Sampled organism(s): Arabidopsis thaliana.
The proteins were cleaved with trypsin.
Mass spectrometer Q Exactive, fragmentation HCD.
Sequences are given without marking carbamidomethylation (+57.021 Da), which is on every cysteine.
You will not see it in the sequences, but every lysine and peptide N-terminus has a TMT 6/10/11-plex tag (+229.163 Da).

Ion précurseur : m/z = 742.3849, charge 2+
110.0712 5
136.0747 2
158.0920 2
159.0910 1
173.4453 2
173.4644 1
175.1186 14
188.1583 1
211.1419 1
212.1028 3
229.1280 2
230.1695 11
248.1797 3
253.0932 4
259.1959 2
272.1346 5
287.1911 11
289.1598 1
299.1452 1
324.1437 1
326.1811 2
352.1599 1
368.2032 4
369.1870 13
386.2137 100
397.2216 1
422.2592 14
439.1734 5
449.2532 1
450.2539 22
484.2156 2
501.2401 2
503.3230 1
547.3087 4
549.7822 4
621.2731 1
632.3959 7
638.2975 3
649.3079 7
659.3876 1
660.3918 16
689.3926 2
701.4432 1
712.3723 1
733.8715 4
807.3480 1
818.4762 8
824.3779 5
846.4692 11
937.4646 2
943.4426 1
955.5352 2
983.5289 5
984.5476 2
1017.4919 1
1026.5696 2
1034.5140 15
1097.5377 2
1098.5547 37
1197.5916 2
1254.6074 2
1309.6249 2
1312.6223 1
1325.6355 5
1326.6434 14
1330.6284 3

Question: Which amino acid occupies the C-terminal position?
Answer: R, that is, arginine.

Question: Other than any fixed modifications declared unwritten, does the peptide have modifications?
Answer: No, there is none to report.

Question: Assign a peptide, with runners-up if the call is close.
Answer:
  GYPIWHDPNR, 0.99

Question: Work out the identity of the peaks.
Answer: imm. H at 110.0712, imm. Y at 136.0747, y1-17 at 158.0920, imm. W at 159.0910, y1 at 175.1186, internal PI at 211.1419, internal PN at 212.1028, cleaved tag at 230.1695, internal HD at 253.0932, a1 at 259.1959, y2-17 at 272.1346, b1 at 287.1911, y2 at 289.1598, internal WH at 324.1437, y3-18 at 368.2032, y3-17 at 369.1870, y3 at 386.2137, internal PIW at 397.2216, a2 at 422.2592, internal WHD at 439.1734, b2 at 450.2539, y4-17 at 484.2156, y4 at 501.2401, b3 at 547.3087, b7^2+ at 549.7822, y5-17 at 621.2731, a4 at 632.3959, y5 at 638.2975, internal PIWHD at 649.3079, b4 at 660.3918, prec-17^2+ at 733.8715, y6-17 at 807.3480, a5 at 818.4762, y6 at 824.3779, b5 at 846.4692, y7 at 937.4646, a6 at 955.5352, b6 at 983.5289, y8-17 at 1017.4919, y8 at 1034.5140, b7 at 1098.5547

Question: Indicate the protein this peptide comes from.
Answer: Glycerate dehydrogenase HPR, peroxisomal (HPR, Q9C9W5), residues 346 to 355; the same sequence is also encoded elsewhere (other genes: 2).